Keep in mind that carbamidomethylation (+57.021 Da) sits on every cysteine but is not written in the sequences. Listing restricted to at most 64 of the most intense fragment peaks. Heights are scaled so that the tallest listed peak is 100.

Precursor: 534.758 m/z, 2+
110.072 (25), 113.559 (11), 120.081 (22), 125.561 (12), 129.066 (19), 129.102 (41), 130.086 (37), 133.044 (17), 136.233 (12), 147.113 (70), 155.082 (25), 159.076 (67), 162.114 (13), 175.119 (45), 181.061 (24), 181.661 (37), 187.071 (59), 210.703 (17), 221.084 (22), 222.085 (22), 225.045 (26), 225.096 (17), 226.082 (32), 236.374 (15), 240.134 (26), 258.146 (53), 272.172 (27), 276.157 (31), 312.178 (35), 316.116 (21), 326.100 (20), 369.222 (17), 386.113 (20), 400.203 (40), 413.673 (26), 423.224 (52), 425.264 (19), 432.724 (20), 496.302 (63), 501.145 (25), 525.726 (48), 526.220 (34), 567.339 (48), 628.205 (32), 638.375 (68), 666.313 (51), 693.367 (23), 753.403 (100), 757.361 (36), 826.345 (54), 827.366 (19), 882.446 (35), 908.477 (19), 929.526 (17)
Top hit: DAEDAAAIHR
Match confidence: 0.99
Modified residues: none; Chemical formula: C43H69N15O17; Monoisotopic mass: 1067.4996 Da; Source protein: Ribonuclease VapC15 (vapC15, P9WF97); Position in protein: 73-82; Protein's organism: Mycobacterium tuberculosis; Residues the ladder does not order: D1-A2
Fragment annotation: [(175.119, "y1"), (312.178, "y2"), (425.264, "y3"), (496.302, "y4"), (567.339, "y5"), (638.375, "y6"), (753.403, "y7"), (882.446, "y8"), (187.071, "b2"), (316.116, "b3"), (432.724, "y8-H2O++"), (159.076, "a2"), (110.072, "imm(H)")]

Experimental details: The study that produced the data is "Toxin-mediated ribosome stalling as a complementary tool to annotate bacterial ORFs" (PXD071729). Sample source (organism): Mycobacterium tuberculosis H37Rv. Proteolytic enzyme: trypsin. The instrument used was Orbitrap Eclipse.